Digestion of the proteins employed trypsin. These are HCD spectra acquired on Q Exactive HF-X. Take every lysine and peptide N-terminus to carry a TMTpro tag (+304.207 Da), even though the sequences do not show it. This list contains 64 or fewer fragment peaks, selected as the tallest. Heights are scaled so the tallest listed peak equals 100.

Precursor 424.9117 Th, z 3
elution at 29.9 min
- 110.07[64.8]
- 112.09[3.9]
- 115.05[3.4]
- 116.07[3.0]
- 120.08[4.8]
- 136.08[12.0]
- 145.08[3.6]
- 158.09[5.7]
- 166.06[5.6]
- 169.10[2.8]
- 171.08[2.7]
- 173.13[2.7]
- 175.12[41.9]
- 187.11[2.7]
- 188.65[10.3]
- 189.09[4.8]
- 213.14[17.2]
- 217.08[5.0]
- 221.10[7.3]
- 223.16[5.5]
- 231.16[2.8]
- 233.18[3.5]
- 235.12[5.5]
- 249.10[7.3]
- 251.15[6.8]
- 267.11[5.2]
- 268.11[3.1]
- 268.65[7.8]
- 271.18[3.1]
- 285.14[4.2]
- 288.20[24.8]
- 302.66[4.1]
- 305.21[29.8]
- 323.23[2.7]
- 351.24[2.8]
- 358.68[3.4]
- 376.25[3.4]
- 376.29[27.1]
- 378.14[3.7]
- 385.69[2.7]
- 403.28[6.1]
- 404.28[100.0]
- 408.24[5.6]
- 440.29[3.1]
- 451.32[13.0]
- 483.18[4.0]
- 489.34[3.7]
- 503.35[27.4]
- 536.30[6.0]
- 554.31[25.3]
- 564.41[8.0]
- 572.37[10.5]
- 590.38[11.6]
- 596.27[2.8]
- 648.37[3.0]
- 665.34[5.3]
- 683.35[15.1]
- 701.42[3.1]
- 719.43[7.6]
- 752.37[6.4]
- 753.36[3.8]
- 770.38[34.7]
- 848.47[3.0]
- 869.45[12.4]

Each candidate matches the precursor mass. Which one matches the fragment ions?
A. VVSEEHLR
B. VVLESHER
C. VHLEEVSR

Selected: A, VVSEEHLR.

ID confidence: fairly confident
Peak annotations: 175.12 = y1, 288.20 = y2, 213.14 = y3^2, 554.31 = y4, 683.35 = y5, 770.38 = y6, 385.69 = y6^2, 869.45 = y7, 404.28 = b1, 503.35 = b2, 590.38 = b3, 719.43 = b4, 848.47 = b5, 158.09 = y1-NH3, 271.18 = y2-NH3, 408.24 = y3-NH3, 536.30 = y4-H2O, 268.65 = y4-H2O^2, 665.34 = y5-H2O, 752.37 = y6-H2O, 753.36 = y6-NH3, 572.37 = b3-H2O, 701.42 = b4-H2O, 376.29 = a1, 169.10 = int VS-H2O, 187.11 = int VS, 189.09 = int SE-CO, 217.08 = int SE, 223.16 = int HL-CO, 249.10 = int EH-H2O, 251.15 = int HL, 267.11 = int EH, 483.18 = int SEEH, 110.07 = imm(H), 112.09 = imm(R-NH3), 305.21 = intact tag